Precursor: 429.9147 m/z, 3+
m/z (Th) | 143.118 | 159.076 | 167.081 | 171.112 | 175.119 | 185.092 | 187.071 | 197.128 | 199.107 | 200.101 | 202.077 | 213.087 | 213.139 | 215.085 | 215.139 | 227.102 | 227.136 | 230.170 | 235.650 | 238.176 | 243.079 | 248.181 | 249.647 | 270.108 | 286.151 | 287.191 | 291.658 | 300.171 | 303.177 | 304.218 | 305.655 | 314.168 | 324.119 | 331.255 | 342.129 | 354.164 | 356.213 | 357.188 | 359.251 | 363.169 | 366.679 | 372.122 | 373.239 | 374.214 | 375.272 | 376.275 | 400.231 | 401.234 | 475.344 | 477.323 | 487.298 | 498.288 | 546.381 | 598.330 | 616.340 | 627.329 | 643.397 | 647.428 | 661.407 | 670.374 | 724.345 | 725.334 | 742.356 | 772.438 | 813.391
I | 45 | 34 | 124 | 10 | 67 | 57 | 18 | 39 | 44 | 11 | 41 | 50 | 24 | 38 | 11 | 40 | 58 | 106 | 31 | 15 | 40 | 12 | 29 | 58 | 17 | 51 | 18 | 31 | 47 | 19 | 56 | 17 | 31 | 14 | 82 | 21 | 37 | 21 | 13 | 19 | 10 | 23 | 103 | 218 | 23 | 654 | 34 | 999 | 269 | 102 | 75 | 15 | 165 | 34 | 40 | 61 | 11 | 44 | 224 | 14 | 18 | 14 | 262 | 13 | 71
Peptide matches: {"(tmt)-GNPEDAVK(tmt)": 0.99}
Modifications: a TMT 6/10/11-plex tag on the N-terminus and a TMT 6/10/11-plex tag on K8
Molecular formula: C50[13C]8H96N12[15N]2O18
Precursor mass error: -1.0 ppm
Explained intensity: 67%
Cleavages seen: 7 of 7
Neutral mass: 1286.722 Da
Interpreted peaks:
* 143.12 = internal AV-CO
* 159.08 = internal DA-CO
* 171.11 = internal AV
* 187.07 = internal DA
* 199.11 = internal PE-CO
* 227.10 = internal PE
* 230.17 = tag ion
* 238.18 = y2^2
* 287.19 = b1
* 324.12 = internal PED-H2O
* 342.13 = internal PED
* 359.25 = y1-NH3
* 373.24 = a2
* 376.28 = y1
* 401.23 = b2
* 475.34 = y2
* 498.29 = b3
* 546.38 = y3
* 627.33 = b4
* 643.40 = y4-H2O
* 661.41 = y4
* 724.35 = b5-H2O
* 725.33 = b5-NH3
* 742.36 = b5
* 772.44 = y5-H2O
* 813.39 = b6

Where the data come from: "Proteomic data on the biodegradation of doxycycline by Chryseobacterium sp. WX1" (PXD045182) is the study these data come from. The material is from Chryseobacterium sp. P567. Enzyme: trypsin. Spectra from Orbitrap Exploris 480, fragmentation method HCD.